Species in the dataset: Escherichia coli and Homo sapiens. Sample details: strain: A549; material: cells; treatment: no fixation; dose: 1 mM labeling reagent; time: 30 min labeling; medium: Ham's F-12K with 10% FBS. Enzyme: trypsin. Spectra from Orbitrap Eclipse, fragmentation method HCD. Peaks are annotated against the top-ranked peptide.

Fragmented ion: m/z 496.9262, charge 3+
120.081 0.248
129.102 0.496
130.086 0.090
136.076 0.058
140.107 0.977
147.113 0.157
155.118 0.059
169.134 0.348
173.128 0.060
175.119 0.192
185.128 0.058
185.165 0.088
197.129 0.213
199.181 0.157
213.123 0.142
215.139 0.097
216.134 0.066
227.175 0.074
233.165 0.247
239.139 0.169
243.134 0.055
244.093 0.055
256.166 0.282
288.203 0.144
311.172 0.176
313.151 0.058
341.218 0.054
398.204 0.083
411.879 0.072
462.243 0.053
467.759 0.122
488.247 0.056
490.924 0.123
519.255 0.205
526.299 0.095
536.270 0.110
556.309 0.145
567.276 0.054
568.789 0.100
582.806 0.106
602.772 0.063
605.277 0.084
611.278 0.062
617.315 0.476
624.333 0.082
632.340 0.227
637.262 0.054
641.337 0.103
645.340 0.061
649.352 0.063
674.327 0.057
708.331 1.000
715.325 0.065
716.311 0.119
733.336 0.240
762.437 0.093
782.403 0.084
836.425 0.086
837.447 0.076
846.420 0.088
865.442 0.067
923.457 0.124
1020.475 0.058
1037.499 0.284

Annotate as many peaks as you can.
175.119: y1 +R; 611.278: y5; 708.331: y6 +P; 836.425: y7 +K; 923.457: y8 +S; 1037.499: y9 +N; 519.255: y9 2+; 568.789: y10 2+ +V; 617.315: y11 2+ +P; 411.879: y11 3+; 256.166: b2 +AK(+56.03); 1020.475: y9-NH3; 239.139: b2-NH3; 490.924: precursor-H2O 3+; 311.172: internal PVN; 398.204: internal PVNS; 526.299: internal PVNSK; 136.076: immonium Y

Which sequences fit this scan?
AK(+56.03)PVNSKPDSAYR
Match probability: 0.90
Runners-up: n/a